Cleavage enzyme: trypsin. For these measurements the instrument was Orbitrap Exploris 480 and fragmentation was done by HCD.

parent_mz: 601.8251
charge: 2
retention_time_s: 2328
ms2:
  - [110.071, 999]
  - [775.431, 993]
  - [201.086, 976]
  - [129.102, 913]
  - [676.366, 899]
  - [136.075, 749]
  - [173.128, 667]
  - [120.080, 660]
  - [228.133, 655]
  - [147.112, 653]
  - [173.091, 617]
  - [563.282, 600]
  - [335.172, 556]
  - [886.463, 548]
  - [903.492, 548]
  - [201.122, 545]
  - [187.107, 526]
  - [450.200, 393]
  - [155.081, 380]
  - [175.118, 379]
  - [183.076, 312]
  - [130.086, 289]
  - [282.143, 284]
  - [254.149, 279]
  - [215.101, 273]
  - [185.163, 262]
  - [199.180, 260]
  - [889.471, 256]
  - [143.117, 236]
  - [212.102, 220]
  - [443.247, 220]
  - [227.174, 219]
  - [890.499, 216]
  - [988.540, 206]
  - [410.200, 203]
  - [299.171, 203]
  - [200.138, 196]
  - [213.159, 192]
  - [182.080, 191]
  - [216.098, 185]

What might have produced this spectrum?
EAVQVILDGMK 99%

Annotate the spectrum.
129.102 y1-H2O+
130.086 y1-NH3+
147.112 y1+
173.091 a2+
183.076 b2-H2O+
185.163 VI-CO internal
199.180 IL-CO internal
200.138 VQ-CO internal
201.086 b2+
213.159 VI internal
227.174 IL internal
228.133 VQ internal
282.143 y5++
299.171 AVQ internal
335.172 y3+
410.200 b4-H2O+
443.247 y8-H2O++
450.200 y4+
563.282 y5+
676.366 y6+
775.431 y7+
886.463 y8-NH3+
903.492 y8+